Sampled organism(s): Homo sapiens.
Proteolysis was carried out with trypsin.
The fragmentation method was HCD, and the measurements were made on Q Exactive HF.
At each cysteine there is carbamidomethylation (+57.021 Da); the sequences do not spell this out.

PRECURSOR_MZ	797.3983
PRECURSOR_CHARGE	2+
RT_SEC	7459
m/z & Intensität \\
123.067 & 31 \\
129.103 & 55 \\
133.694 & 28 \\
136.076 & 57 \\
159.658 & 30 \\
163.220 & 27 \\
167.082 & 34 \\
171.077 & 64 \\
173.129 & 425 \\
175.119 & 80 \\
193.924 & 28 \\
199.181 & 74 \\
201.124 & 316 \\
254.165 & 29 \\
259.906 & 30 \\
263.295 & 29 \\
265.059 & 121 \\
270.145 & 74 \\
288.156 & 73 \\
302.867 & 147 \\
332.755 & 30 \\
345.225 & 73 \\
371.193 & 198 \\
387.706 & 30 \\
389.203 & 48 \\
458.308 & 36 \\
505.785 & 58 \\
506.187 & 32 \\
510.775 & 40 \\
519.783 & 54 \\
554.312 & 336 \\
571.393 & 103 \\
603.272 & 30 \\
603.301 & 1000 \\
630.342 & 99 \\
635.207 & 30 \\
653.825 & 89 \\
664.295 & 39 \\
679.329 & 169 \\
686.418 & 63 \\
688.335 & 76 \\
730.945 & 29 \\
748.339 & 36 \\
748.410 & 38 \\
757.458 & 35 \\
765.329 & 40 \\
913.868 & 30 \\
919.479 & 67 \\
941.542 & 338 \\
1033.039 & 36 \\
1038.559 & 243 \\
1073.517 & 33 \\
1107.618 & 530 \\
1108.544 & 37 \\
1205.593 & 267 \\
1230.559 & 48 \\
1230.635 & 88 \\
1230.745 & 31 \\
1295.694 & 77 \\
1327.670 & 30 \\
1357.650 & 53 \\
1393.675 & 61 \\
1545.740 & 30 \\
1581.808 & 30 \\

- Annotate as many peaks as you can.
  y1+ +R at 175.119 | y3+ +GL at 345.225 | y4+ +L at 458.308 | y5+ +L at 571.393 | y6+ +D at 686.418 | y7+ +A at 757.458 | y9+ +PS at 941.542 | y10+ +S(+79.97) at 1108.544 | y11+ +P at 1205.593 | y11++ at 603.301 | y12++ +T at 653.825 | y13+ +S at 1393.675 | b2+ +TV at 201.124 | b3+ +S at 288.156 | b4+ +T at 389.203 | y10-H3PO4++ at 505.785 | y11-H3PO4+ at 1107.618 | y11-H3PO4++ at 554.312 | y13-H3PO4+ at 1295.694 | y13-H2O++ at 688.335 | b3-H2O+ at 270.145 | b4-H2O+ at 371.193 | a2+ at 173.129 | precursor-H3PO4++ at 748.410 | internal PS(+79.97) at 265.059 | internal PS(+79.97)PSAD at 635.207

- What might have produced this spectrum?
  1. TVSTPS(+79.97)PSADLLGLR, probability 0.99

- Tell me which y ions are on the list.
  y1, y3, y4, y5, y6, y7, y9, y10, y11, y12 and y13.

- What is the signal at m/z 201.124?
  The peak at m/z 201.124 comes from b2+, that is, the first 2 residues (TV), charge 1+.

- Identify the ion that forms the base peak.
  m/z 603.301, ion y11++, the last 11 residues (PSPSADLLGLR), charge 2+.

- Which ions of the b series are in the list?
  b2, b3 and b4.